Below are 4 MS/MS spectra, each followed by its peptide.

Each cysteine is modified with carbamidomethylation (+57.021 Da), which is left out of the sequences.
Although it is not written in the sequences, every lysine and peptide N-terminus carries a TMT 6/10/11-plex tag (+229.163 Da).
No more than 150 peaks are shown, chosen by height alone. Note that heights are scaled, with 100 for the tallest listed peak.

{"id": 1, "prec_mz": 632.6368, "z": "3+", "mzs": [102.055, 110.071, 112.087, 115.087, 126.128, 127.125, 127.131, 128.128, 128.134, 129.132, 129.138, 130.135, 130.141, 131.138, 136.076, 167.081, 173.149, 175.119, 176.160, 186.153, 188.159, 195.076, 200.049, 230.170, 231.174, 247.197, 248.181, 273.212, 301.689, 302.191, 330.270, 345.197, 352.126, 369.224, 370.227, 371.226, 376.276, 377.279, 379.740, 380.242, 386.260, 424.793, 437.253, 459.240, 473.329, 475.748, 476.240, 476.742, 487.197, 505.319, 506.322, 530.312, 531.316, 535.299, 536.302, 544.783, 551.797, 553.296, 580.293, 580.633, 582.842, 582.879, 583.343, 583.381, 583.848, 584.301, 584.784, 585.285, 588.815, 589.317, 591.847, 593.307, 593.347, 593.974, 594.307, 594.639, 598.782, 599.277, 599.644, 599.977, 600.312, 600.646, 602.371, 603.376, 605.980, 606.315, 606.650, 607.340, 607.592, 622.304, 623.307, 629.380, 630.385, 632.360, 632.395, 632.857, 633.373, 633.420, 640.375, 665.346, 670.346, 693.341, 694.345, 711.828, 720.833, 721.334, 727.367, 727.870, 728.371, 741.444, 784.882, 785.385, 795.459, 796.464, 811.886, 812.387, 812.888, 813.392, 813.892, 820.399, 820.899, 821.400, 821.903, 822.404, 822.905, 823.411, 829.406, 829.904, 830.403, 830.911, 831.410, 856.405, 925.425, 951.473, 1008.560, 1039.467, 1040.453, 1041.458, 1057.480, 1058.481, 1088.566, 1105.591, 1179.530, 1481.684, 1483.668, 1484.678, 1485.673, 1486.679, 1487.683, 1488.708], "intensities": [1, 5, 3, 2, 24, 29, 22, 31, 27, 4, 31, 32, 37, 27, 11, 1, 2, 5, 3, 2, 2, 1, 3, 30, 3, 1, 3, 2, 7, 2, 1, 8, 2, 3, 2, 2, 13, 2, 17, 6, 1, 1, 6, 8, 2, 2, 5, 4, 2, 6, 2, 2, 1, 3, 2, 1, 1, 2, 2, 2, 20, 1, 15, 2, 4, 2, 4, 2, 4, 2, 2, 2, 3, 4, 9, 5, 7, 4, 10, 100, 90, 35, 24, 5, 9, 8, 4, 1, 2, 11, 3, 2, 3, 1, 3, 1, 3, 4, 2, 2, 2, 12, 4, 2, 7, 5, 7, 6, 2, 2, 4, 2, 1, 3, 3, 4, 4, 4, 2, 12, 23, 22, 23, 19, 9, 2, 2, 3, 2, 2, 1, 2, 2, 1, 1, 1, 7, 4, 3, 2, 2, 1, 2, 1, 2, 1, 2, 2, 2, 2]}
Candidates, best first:
1) DNYAYS[Phospho]DRPEK - 99%
PTMs: phosphorylation on S6 | Theoretical neutral mass: 1894.8868 Da | Error: +0.9 ppm | Intensity explained: 66% | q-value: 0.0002 | Residues the ladder does not order: none
Explained peaks:
  102.055 E immonium
  112.087 R-17 immonium
  126.128 reporter
  127.125 reporter
  127.131 reporter
  128.128 reporter
  128.134 reporter
  129.132 reporter
  129.138 reporter
  130.135 reporter
  130.141 reporter
  131.138 reporter
  136.076 Y immonium
  230.170 cleaved tag
  231.174 cleaved tag M+1
  301.689 y3(2+)
  302.191 y3(2+) M+1
  345.197 b1
  371.226 y4-17(2+)
  376.276 y1
  377.279 y1 M+1
  379.740 y4(2+)
  380.242 y4(2+) M+1
  437.253 y5(2+)
  459.240 b2
  505.319 y2
  506.322 y2 M+1
  553.296 y7-98(2+)
  588.815 y8-98(2+)
  589.317 y8-98(2+) M+1
  594.307 a3
  598.782 b8-98(2+)
  599.977 precursor-98(3+)
  600.312 precursor-98(3+) M+1
  600.646 precursor-98(3+) M+2
  602.371 y3
  603.376 y3 M+1
  622.304 b3
  623.307 b3 M+1
  665.346 a4
  670.346 y9-98(2+)
  693.341 b4
  694.345 b4 M+1
  711.828 b10-98(2+)
  727.367 y10-98(2+)
  727.870 y10-98(2+) M+1
  728.371 y10-98(2+) M+2
  741.444 y4-17
  856.405 b5
  925.425 b6-98
  1040.453 b7-98
  1041.458 b7-98 M+1
  1105.591 y7-98

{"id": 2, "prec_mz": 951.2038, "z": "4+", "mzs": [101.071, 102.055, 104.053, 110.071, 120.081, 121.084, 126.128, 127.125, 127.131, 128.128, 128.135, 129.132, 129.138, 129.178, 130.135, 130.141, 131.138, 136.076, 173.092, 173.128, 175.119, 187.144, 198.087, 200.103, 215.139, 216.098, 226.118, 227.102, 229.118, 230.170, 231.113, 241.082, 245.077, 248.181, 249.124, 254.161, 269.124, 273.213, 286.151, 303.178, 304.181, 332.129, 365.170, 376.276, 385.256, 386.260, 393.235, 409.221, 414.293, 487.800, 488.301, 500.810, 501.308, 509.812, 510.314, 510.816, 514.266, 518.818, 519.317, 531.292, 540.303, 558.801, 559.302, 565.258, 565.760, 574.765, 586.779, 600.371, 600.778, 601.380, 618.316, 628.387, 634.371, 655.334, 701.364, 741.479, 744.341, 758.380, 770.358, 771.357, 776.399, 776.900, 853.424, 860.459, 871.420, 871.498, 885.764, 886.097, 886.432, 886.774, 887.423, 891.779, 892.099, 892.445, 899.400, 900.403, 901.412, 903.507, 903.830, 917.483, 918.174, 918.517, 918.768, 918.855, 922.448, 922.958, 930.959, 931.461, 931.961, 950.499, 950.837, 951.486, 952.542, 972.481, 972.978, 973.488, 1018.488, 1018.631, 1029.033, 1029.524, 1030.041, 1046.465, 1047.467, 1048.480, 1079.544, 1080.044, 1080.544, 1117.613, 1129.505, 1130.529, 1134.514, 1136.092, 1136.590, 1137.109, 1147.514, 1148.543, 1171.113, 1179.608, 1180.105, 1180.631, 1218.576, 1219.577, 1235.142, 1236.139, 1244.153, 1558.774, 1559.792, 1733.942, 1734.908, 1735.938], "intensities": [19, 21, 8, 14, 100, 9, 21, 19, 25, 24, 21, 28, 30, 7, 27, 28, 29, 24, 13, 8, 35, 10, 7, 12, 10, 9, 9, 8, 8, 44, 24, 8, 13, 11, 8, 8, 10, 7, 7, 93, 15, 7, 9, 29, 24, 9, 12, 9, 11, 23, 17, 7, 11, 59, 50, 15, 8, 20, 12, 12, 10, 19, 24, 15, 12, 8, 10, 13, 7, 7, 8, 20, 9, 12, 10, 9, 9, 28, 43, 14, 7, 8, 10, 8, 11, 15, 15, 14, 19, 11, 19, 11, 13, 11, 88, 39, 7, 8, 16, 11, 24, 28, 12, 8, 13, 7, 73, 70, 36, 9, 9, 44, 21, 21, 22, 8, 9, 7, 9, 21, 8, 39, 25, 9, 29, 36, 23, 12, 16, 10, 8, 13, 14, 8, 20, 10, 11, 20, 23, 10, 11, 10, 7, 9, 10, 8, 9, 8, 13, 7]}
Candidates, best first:
1) YFDDEFTAQSITIT[Phospho]PPDRYDSLGSLELDQR - 95%
PTMs: phosphorylation on T14 | Theoretical neutral mass: 3800.7661 Da | Error: +5.2 ppm | Intensity explained: 59% | Organism: Rattus norvegicus | Residues the ladder does not order: A8-T14, P15-D17, R18-D20, S21-L22, S24-E26, L27-D28
Explained peaks:
  101.071 Q immonium
  102.055 E immonium
  120.081 F immonium
  121.084 F immonium M+1
  126.128 reporter
  127.125 reporter
  127.131 reporter
  128.128 reporter
  128.135 reporter
  129.132 reporter
  129.138 reporter
  130.135 reporter
  130.141 reporter
  131.138 reporter
  136.076 Y immonium
  173.092 int. TA
  175.119 y1
  187.144 int. IT-28
  198.087 int. QS-18
  200.103 int. AQ
  215.139 int. IT
  216.098 int. QS
  229.118 int. LD
  230.170 cleaved tag
  231.113 int. FT-18
  245.077 int. DE
  249.124 int. FT
  286.151 y2-17
  303.178 y2
  304.181 y2 M+1
  393.235 b1
  514.266 y4-17
  531.292 y4
  540.303 b2
  559.302 y10(2+)
  655.334 b3
  770.358 b4
  771.357 b4 M+1
  776.399 y13(2+)
  776.900 y13(2+) M+1
  860.459 y7
  885.764 y23(3+)
  886.097 y23(3+) M+1
  886.432 y23(3+) M+2
  899.400 b5
  900.403 b5 M+1
  901.412 b5 M+2
  917.483 y8
  922.448 y16-17(2+)
  930.959 y16(2+)
  931.461 y16(2+) M+1
  931.961 y16(2+) M+2
  972.481 y17-98(2+)
  972.978 y17-98(2+) M+1
  973.488 y17-98(2+) M+2
  1029.033 y18-98(2+)
  1046.465 b6
  1047.467 b6 M+1
  1079.544 y19-98(2+)
  1080.044 y19-98(2+) M+1
  1080.544 y19-98(2+) M+2
  1129.505 b7-18
  1136.092 y20-98(2+)
  1136.590 y20-98(2+) M+1
  1147.514 b7
  1179.608 y21-98(2+)
  1180.105 y21-98(2+) M+1

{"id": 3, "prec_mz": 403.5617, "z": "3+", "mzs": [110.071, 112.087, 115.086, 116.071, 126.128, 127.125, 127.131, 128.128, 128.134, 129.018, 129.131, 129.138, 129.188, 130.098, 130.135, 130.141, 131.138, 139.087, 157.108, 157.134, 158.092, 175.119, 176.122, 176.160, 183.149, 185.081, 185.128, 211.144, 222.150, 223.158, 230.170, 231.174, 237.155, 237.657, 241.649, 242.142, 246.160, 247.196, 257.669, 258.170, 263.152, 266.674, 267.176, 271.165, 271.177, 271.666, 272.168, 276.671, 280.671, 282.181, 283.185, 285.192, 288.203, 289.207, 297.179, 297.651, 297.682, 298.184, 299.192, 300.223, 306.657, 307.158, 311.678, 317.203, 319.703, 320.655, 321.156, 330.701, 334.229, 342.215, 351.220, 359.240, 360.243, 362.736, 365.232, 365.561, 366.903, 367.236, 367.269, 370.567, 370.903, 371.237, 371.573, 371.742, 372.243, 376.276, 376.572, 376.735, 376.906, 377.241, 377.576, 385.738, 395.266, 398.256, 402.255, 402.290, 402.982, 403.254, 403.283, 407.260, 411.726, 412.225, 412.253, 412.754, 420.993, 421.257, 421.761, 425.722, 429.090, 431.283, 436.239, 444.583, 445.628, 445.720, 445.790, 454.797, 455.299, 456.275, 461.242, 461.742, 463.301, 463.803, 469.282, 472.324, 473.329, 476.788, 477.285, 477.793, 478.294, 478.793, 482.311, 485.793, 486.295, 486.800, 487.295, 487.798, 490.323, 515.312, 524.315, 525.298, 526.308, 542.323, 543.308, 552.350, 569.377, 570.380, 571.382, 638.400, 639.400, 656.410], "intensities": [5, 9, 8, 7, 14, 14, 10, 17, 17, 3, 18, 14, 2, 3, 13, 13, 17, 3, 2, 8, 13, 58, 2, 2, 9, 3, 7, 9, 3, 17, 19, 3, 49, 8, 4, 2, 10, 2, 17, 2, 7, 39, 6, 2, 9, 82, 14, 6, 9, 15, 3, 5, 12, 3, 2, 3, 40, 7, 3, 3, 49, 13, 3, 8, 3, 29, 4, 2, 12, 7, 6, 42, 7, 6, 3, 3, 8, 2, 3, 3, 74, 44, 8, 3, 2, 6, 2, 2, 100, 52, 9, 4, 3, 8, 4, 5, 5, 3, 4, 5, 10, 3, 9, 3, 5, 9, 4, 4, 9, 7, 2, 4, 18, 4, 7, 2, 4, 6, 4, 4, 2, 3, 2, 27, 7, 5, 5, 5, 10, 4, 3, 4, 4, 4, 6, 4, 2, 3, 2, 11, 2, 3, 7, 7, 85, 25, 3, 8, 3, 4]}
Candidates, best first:
1) SRS[Phospho]PLAIR - 98%
PTMs: phosphorylation on S3 | Theoretical neutral mass: 1207.6641 Da | Error: -0.7 ppm | Intensity explained: 56% | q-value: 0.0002 | Residues the ladder does not order: none
Explained peaks:
  112.087 R-17 immonium
  126.128 reporter
  127.125 reporter
  127.131 reporter
  128.128 reporter
  128.134 reporter
  129.131 reporter
  129.138 reporter
  130.135 reporter
  130.141 reporter
  131.138 reporter
  157.108 y1-18
  157.134 int. LA-28
  158.092 y1-17
  175.119 y1
  176.122 y1 M+1
  183.149 int. PL-28
  185.128 int. LA
  211.144 int. PL
  230.170 cleaved tag
  231.174 cleaved tag M+1
  237.155 b2(2+)
  237.657 b2(2+) M+1
  271.177 y2-17
  271.666 b3-98(2+)
  272.168 b3-98(2+) M+1
  282.181 int. PLA
  283.185 int. PLA M+1
  285.192 y5(2+)
  288.203 y2
  289.207 y2 M+1
  317.203 b1
  319.703 y6-98(2+)
  320.655 b3(2+)
  321.156 b3(2+) M+1
  342.215 y3-17
  359.240 y3
  360.243 y3 M+1
  370.903 precursor-98(3+)
  371.237 precursor-98(3+) M+1
  371.573 precursor-98(3+) M+2
  376.735 b5-98(2+)
  395.266 int. PLAI
  412.253 b6-98(2+)
  412.754 b6-98(2+) M+1
  425.722 b5(2+)
  456.275 b2-17
  461.242 b6(2+)
  461.742 b6(2+) M+1
  472.324 y4
  473.329 y4 M+1
  542.323 b3-98
  552.350 y5-17
  569.377 y5
  570.380 y5 M+1
  571.382 y5 M+2
  638.400 y6-98
  639.400 y6-98 M+1

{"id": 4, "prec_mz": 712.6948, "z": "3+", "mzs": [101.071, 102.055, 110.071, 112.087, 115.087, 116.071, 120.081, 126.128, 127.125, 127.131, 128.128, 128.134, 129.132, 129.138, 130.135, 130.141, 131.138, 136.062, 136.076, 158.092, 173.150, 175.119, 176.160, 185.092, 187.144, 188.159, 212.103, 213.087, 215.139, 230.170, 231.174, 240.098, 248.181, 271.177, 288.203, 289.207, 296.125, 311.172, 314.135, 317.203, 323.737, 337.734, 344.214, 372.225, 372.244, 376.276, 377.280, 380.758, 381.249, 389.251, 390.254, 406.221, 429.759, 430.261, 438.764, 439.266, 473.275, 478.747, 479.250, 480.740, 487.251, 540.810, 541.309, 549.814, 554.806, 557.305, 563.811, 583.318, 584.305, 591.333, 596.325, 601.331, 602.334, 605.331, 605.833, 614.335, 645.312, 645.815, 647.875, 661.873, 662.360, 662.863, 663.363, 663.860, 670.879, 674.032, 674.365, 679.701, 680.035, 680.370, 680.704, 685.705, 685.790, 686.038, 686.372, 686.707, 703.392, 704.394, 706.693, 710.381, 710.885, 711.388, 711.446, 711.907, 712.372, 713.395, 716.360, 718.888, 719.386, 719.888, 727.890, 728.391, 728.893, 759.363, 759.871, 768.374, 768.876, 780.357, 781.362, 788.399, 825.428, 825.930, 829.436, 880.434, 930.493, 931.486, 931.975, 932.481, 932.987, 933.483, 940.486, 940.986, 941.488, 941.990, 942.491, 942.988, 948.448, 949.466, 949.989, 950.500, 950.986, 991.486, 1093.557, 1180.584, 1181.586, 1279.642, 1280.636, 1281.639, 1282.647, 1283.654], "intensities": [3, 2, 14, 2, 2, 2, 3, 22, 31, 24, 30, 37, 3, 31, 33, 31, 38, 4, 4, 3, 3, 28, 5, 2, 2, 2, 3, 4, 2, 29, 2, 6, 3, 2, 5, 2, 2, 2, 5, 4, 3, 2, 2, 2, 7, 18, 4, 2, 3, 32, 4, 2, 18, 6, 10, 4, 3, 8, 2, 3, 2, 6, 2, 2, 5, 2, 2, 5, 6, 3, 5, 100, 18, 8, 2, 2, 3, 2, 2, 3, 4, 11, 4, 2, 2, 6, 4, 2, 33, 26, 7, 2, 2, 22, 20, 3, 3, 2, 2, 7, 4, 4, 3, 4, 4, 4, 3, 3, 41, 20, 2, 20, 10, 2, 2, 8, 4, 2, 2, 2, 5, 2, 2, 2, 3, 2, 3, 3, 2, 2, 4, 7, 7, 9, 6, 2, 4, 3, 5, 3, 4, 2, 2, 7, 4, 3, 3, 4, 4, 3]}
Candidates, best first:
1) SKS[Phospho]DSYTLDPDTLR - 95%
PTMs: phosphorylation on S3 | Theoretical neutral mass: 2135.0553 Da | Error: +3.4 ppm | Intensity explained: 68% | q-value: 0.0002 | Organism: Rattus norvegicus | Residues the ladder does not order: S3-D4, P10-D11
Explained peaks:
  112.087 R-17 immonium
  126.128 reporter
  127.125 reporter
  127.131 reporter
  128.128 reporter
  128.134 reporter
  129.132 reporter
  129.138 reporter
  130.135 reporter
  130.141 reporter
  131.138 reporter
  136.076 Y immonium
  158.092 y1-17
  175.119 y1
  185.092 int. DP-28
  187.144 int. TL-28
  213.087 int. DP
  215.139 int. TL
  230.170 cleaved tag
  231.174 cleaved tag M+1
  271.177 y2-17
  288.203 y2
  289.207 y2 M+1
  296.125 int. PDT-18
  314.135 int. PDT
  317.203 b1
  337.734 b2(2+)
  372.225 y3-17
  372.244 b3-98(2+)
  389.251 y3
  390.254 y3 M+1
  406.221 y7-18(2+)
  429.759 b4-98(2+)
  430.261 b4-98(2+) M+1
  473.275 b5-98(2+)
  478.747 b4(2+)
  479.250 b4(2+) M+1
  487.251 y4-17
  554.806 b6-98(2+)
  583.318 y5-18
  584.305 y5-17
  601.331 y5
  602.334 y5 M+1
  605.331 b7-98(2+)
  605.833 b7-98(2+) M+1
  645.312 b7-18(2+)
  645.815 b7-18(2+) M+1
  661.873 b8-98(2+)
  680.035 precursor-98(3+)
  680.370 precursor-98(3+) M+1
  680.704 precursor-98(3+) M+2
  706.693 precursor-18(3+)
  716.360 y6
  719.386 b9-98(2+)
  719.888 b9-98(2+) M+1
  759.363 b9-18(2+)
  759.871 b9-18(2+) M+1
  768.374 b9(2+)
  768.876 b9(2+) M+1
  825.428 b11-98(2+)
  825.930 b11-98(2+) M+1
  829.436 y7
  930.493 y8
  1093.557 y9
  1180.584 y10
  1181.586 y10 M+1

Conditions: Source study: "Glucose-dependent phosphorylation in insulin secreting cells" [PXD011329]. Species of origin: Rattus norvegicus. RIPA lysis, TCEP reduction, iodoacetamide alkylation, methanol/chloroform precipitation, trypsin/LysC digestion, TMT10plex labelling and pooling, TiO2 phosphopeptide enrichment; nano RP-LC MS/MS on an LTQ Orbitrap Elite with C18 PepMap columns. The protease here was trypsin. Instrument used: LTQ Orbitrap Elite.